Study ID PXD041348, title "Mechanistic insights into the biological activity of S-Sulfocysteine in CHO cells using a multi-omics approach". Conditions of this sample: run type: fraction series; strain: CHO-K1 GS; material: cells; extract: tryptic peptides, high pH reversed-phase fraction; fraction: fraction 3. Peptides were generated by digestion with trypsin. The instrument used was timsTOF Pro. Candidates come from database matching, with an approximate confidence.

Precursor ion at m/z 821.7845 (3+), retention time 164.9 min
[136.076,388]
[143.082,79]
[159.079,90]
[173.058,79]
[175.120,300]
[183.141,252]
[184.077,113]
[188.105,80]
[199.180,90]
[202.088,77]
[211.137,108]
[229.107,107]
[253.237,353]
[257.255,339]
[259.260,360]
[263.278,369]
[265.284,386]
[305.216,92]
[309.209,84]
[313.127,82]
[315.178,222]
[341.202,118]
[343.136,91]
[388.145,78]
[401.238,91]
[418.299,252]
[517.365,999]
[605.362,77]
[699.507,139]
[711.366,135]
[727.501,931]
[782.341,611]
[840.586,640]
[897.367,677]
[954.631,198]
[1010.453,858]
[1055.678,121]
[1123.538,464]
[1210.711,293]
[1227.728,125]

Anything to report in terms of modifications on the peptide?
Yes. To report: a TMTpro tag on the N-terminus.

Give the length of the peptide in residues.
Residues: 20.

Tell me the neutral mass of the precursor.
Result 2462.332 Da; calc: (m/z − 1.00728) × 3.

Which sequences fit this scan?
#1 (tmtpro)-LVPLLNTGDIIIDGGNSEYR [99%]

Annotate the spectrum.
517.37  b2
727.50  b4
1010.45  y9
897.37  y8
840.59  b5
782.34  y7
1123.54  y10
136.08  imm Y
175.12  y1
1210.71  b9-NH3
418.30  b1
954.63  b6
699.51  a4
1227.73  b9
1055.68  b7
305.22  whole tag
388.15  int(NTGD)

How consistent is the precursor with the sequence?
Theoretical m/z = 821.7853, thus error = -1.0 ppm.

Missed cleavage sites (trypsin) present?
Missed cleavages: none.